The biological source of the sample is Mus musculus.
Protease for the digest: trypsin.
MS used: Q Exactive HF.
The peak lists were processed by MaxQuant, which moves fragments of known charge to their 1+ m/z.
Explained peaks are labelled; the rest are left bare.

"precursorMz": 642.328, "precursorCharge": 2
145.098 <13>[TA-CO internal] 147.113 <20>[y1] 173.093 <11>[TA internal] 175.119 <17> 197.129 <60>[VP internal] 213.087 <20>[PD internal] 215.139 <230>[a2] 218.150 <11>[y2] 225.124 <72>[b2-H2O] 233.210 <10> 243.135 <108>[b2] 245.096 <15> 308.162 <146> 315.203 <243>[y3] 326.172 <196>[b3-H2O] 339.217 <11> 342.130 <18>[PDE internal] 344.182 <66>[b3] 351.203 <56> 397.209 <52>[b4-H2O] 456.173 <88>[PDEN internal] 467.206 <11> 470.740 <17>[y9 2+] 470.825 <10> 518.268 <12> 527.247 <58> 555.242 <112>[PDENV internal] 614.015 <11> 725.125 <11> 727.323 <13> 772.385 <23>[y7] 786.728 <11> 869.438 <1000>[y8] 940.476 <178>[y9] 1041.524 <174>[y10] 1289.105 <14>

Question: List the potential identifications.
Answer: ELTAPDENVPAK
ID confidence: 99%

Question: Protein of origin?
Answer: DNA topoisomerase 1 (Top1, Q04750), residues 606 to 617.

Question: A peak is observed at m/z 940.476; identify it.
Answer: m/z 940.476 represents y9, namely the last 9 residues (APDENVPAK), charge 1+.

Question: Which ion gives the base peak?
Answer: The peak at m/z 869.438 comes from y8, that is, the last 8 residues (PDENVPAK), charge 1+.

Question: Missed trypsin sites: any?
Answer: Count: 0.